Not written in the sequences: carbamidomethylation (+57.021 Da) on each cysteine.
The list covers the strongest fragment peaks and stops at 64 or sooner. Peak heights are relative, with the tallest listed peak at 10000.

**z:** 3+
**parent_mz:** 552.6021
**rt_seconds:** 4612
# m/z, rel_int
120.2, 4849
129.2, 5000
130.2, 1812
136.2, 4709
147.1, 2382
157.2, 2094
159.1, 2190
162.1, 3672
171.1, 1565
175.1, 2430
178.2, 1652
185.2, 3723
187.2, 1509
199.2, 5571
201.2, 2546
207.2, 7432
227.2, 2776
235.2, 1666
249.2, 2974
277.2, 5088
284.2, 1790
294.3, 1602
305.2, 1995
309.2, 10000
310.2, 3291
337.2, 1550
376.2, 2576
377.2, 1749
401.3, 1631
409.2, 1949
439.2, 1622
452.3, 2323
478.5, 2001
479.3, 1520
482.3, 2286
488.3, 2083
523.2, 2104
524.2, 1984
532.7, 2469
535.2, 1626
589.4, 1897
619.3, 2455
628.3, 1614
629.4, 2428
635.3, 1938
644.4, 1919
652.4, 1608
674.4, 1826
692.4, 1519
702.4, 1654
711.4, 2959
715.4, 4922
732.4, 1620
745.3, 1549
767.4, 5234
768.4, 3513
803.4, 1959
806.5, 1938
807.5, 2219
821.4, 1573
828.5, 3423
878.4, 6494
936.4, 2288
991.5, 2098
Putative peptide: SFEDIKDFGEEIAR (99%)
Modified residues: none; Elemental formula: C73H110N18O26; Calculated monoisotopic mass: 1654.7839 Da; Precursor mass error: +0.4 ppm; Cleavages seen: 9 of 13; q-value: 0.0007; Observed mass: 1654.784 Da; Stretches of unproven order: S1-F2, E3-D4, E11-A13
What each peak is: 120.2 (imm F), 157.2 (y1-H2O+), 175.1 (y1+), 207.2 (a2+), 235.2 (b2+), 309.2 (y5++), 479.3 (b4+), 488.3 (y4+), 532.7 (y9++), 589.4 (y10++), 674.4 (y6+), 702.4 (b6-H2O+ or y12-H2O++), 711.4 (y12++), 821.4 (y7+), 936.4 (y8+)

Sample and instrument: The biological material was derived from Salmonella phage SPN3US. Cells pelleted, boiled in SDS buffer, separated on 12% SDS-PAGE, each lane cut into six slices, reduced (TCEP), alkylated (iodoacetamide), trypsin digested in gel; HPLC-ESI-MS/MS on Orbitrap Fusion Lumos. The sample: material: cells; medium: M9CA medium with glucose. Peptides were produced with trypsin as the protease. The spectra were recorded on Orbitrap Fusion Lumos. MS2 resolution: low (0.5 m/z tolerance).